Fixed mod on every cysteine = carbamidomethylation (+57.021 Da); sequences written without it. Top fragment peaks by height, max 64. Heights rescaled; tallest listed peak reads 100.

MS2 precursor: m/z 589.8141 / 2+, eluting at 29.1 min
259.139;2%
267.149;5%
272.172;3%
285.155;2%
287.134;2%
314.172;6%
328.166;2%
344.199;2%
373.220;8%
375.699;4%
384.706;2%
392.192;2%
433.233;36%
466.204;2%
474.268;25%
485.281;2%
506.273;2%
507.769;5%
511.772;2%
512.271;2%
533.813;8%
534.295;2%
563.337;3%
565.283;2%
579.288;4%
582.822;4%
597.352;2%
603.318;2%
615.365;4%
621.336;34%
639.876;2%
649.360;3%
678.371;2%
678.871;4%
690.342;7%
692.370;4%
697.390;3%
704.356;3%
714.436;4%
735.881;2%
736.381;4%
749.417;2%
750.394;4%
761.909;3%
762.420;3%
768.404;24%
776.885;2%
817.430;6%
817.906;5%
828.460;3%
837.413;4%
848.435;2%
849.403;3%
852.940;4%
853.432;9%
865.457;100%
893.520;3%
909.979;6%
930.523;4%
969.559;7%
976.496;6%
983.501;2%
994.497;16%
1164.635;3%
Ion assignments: y(2) = 272.172, y(3) = 373.220, y(4) = 474.268, y(5) = 621.336, y(6) = 768.404, y(6)++ = 384.706, y(7) = 865.457, y(7)++ = 433.233, y(8) = 994.497, b(3) = 314.172, y(6)-H2O = 750.394, y(6)-H2O++ = 375.699, y(7)-NH3 = 848.435, y(8)-H2O = 976.496, int(FTTR) = 506.273
First choice: ALEPFFTTRP (confidence 99%)
Elemental formula: C56H83N13O15 | Calculated mass: 1177.6132 Da | Mass error: +0.4 ppm | Bond coverage: 7 of 9 | Species: Myxococcus xanthus | Observed mass: 1177.614 Da | Specificity: one end was not made by the enzyme | Order not shown by the fragments: A1-L2, R9-P10

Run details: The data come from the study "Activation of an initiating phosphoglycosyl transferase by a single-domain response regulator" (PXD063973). Sampled organism(s): Myxococcus xanthus DK 1622. Experimental condition: strain: DK1622 background; material: cells. The digesting enzyme was trypsin. Instrument and fragmentation method: Orbitrap Exploris 480, HCD.